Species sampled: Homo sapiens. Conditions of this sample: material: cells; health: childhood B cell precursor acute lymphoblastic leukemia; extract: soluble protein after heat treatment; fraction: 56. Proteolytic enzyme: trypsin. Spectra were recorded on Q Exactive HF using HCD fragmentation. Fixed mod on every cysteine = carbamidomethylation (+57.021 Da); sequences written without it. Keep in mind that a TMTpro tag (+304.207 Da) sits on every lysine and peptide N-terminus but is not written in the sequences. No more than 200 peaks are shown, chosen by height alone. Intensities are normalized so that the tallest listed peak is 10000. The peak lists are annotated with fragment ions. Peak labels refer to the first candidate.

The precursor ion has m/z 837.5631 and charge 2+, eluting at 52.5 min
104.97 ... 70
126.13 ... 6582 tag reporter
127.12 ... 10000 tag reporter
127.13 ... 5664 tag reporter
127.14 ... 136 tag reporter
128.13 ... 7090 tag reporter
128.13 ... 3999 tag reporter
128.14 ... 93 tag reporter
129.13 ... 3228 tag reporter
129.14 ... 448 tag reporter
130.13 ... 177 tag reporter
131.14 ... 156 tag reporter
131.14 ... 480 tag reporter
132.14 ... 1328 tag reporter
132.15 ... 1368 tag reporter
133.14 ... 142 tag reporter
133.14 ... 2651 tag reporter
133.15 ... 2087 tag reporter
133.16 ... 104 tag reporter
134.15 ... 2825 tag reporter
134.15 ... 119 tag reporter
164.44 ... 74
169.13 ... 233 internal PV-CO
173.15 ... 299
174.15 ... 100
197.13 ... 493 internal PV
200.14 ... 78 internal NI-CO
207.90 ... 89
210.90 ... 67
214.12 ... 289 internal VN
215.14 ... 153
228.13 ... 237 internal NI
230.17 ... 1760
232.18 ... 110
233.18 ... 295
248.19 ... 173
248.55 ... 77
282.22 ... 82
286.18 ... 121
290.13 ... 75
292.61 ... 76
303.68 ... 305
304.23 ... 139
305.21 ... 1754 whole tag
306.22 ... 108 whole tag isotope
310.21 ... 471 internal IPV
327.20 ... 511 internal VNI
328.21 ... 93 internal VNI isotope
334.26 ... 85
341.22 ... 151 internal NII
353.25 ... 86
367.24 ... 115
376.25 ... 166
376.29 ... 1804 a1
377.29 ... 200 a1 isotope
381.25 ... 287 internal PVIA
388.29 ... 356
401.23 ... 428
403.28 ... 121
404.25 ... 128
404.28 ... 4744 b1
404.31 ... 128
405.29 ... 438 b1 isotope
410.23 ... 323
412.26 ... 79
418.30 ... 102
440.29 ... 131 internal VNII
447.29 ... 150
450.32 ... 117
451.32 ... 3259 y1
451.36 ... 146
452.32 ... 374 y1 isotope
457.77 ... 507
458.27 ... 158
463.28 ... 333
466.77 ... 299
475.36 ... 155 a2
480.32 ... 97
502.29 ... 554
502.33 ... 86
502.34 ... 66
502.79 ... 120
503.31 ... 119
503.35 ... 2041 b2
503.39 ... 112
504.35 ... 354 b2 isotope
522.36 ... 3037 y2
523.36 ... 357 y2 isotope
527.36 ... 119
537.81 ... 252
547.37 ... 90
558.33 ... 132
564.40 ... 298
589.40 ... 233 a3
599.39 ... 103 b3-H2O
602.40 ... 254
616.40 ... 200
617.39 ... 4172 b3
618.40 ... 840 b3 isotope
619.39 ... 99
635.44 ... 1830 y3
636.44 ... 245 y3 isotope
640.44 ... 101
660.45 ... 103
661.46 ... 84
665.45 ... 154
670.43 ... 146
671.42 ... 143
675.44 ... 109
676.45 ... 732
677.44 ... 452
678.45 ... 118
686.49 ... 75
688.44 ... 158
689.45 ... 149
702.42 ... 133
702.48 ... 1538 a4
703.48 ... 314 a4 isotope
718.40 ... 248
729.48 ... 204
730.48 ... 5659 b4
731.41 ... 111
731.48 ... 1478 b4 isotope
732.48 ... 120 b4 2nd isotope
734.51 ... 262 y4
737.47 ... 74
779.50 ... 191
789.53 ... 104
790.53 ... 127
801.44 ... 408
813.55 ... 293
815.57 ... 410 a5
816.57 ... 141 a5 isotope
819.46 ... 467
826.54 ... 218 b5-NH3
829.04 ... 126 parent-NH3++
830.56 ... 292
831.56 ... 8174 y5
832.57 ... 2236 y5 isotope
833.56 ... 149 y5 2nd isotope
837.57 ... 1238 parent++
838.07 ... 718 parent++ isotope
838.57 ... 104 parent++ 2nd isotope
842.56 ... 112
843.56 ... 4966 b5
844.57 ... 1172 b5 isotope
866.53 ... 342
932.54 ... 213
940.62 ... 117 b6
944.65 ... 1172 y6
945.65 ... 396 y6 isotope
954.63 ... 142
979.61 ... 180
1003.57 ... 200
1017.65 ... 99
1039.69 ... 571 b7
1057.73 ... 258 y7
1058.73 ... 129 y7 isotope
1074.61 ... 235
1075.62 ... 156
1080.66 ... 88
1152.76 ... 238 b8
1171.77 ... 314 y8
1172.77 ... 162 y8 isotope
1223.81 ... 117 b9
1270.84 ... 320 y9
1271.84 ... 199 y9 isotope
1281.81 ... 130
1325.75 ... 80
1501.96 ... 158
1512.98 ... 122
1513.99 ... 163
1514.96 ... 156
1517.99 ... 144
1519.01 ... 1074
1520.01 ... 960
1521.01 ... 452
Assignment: VVNIIPVIAK (very high, 99%)
Modified residues: only the fixed ones | Calculated monoisotopic mass: 1673.1101 Da | Precursor mass error: +0.9 ppm | Share of listed intensity explained: 84%